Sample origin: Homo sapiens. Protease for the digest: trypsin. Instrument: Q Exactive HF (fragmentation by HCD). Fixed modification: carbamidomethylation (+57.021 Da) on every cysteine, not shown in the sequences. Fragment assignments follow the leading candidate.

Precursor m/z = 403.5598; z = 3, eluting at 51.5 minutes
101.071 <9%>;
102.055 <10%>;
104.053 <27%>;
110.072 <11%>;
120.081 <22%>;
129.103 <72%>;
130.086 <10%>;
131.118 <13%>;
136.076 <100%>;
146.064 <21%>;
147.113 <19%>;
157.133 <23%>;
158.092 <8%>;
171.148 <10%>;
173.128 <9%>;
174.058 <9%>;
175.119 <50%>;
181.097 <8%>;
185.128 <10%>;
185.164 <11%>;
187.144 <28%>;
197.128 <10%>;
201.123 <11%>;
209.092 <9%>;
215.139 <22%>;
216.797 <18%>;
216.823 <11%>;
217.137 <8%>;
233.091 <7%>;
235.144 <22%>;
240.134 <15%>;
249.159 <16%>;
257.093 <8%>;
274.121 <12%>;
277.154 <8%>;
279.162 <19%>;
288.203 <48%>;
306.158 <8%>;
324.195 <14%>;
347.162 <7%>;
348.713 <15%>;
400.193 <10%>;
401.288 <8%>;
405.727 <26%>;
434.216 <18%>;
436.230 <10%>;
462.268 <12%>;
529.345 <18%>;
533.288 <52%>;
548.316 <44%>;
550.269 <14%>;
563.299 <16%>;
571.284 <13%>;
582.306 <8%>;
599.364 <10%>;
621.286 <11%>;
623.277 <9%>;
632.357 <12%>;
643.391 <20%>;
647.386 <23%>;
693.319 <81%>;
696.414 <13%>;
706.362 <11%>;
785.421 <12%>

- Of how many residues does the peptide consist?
  The peptide has 11 residues.

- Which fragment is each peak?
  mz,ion
175.12,y1 +R
548.32,y5
647.39,y6 +V
324.20,y6++
405.73,y7++ +Y
462.27,y8++ +L
158.09,y1-NH3
102.06,a1
136.08,Y immonium

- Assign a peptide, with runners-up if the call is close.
    EGVLYVGSKTR - 99%

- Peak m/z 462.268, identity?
  Peak m/z 462.268 -> y8++: the last 8 residues (LYVGSKTR), charge 2+.